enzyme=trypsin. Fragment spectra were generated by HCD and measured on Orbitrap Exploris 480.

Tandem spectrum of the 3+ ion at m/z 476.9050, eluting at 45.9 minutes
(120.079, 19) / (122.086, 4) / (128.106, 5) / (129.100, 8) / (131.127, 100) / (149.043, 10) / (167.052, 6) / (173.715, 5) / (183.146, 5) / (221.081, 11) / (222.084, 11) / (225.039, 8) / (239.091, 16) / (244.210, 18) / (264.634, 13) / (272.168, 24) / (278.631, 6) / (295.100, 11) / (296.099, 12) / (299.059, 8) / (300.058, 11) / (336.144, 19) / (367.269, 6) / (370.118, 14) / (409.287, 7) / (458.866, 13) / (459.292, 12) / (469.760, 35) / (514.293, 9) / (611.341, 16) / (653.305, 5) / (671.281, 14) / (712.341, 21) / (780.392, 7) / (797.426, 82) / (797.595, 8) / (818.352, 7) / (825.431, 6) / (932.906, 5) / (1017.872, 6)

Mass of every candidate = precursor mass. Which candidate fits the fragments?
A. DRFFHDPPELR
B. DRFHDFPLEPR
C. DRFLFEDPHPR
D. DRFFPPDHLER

Option B. The number of matched b and y ions is 3 for A, 7 for B, 1 for C and 0 for D.

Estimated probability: 0.99
Peak labels: 120.079 is immonium F, 272.168 is y2, 278.631 is b4(2+), 336.144 is b5(2+), 514.293 is y4, 611.341 is y5, 671.281 is b5, 818.352 is b6